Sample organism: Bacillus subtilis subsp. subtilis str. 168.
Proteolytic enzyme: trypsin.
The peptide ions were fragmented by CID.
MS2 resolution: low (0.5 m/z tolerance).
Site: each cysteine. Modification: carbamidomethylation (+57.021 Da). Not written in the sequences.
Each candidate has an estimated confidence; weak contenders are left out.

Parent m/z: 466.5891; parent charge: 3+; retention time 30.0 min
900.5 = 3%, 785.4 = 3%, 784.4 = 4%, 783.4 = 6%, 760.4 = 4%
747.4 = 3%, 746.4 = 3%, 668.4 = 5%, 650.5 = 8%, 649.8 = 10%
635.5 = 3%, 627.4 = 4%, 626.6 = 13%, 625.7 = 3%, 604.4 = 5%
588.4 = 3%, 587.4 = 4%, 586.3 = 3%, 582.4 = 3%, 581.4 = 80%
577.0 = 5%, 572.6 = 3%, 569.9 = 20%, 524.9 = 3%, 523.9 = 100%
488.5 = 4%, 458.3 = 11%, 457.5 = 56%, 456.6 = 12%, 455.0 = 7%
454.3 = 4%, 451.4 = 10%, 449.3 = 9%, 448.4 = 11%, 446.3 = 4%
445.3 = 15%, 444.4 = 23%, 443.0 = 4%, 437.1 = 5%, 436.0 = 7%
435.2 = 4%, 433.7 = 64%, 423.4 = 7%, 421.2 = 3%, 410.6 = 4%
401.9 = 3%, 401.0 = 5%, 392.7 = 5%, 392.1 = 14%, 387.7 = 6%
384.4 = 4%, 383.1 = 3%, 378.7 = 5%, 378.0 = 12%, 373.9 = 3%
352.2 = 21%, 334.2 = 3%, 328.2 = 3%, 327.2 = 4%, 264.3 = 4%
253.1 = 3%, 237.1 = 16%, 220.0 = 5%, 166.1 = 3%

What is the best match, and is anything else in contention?
  VHDPERIQYLK	confident

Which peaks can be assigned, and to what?
- b2+, 237.1
- b3-H2O+, 334.2
- b3+, 352.2
- y3+, 423.4
- y10+++, 433.7
- b8++, 488.5
- y8++, 523.9
- b9++, 569.9
- y9++, 581.4
- b10++, 626.6
- y10++, 649.8

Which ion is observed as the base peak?
m/z 523.9: y8++, the last 8 residues (PERIQYLK), charge 2+.

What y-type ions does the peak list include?
y3, y8, y9 and y10.

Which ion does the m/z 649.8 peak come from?
For m/z 649.8, the assignment is y10++: the last 10 residues (HDPERIQYLK), charge 2+.

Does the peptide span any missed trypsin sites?
1, C-terminal to R6.